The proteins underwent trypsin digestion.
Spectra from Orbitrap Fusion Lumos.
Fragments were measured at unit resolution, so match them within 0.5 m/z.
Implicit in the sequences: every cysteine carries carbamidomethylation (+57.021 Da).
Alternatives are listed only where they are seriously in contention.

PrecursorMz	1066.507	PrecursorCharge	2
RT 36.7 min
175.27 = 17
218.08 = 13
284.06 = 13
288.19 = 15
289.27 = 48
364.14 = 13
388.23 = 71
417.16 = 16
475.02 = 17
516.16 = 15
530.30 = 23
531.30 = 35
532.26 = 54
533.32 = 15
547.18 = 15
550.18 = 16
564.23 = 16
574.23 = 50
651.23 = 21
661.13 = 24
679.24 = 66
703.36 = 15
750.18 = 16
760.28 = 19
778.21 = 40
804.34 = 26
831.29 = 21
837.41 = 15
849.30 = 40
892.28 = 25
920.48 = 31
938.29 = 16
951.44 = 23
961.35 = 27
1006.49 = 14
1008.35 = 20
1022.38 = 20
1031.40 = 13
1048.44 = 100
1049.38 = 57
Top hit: Q[+0.9840]GGDPYLVM[+15.9949]ADFAAYVAAQK
Estimated probability: 30%
Also possible: none found
Peak annotations:
417.16 → y4
516.16 → y5
679.24 → y6
750.18 → y7
651.23 → y12²⁺
831.29 → b8
804.34 → y8-NH3
951.44 → y9-NH3
961.35 → b9-NH3
1031.40 → b10-H2O